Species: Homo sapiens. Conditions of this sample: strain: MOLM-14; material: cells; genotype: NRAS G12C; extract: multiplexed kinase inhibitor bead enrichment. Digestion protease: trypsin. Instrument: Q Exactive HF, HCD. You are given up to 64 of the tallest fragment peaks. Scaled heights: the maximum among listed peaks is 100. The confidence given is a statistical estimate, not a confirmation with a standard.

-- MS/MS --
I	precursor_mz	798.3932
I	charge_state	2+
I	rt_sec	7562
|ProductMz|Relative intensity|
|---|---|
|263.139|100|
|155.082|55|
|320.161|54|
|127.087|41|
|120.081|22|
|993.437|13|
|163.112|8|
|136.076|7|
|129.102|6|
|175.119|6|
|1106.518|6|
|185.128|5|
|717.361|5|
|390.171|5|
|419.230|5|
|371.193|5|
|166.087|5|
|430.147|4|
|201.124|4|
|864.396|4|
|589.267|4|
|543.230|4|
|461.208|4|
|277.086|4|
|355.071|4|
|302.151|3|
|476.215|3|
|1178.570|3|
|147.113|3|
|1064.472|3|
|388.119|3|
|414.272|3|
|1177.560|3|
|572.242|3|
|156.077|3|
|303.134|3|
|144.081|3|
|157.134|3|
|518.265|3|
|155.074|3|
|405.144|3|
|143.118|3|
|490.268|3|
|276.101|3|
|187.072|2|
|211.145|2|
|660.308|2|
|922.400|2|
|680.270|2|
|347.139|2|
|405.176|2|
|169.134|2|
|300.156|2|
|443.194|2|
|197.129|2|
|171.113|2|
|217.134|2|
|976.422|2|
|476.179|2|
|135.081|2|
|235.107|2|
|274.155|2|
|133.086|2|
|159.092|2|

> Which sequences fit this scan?
LAADFAQM[Oxidation]ELAVGPF [firm, 99%]

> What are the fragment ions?
166.087 is y1, 263.139 is y2, 320.161 is y3, 419.230 is y4, 490.268 is y5, 185.128 is b2, 371.193 is b4, 518.265 is b5, 717.361 is b7, 864.396 is b8, 993.437 is b9, 1106.518 is b10, 1177.560 is b11, 302.151 is y3-H2O, 976.422 is b9-NH3, 157.134 is a2, 127.087 is internal GP-CO, 143.118 is internal AV-CO, 155.082 is internal GP, 171.113 is internal AV, 187.072 is internal AD, 276.101 is internal QM[Oxidation], 277.086 is internal M[Oxidation]E, 347.139 is internal AQM[Oxidation], 390.171 is internal M[Oxidation]EL, 405.144 is internal QM[Oxidation]E, 405.176 is internal AADF, 461.208 is internal M[Oxidation]ELA, 476.179 is internal AQM[Oxidation]E, 120.081 is F immonium, 1178.570 is b11 M+1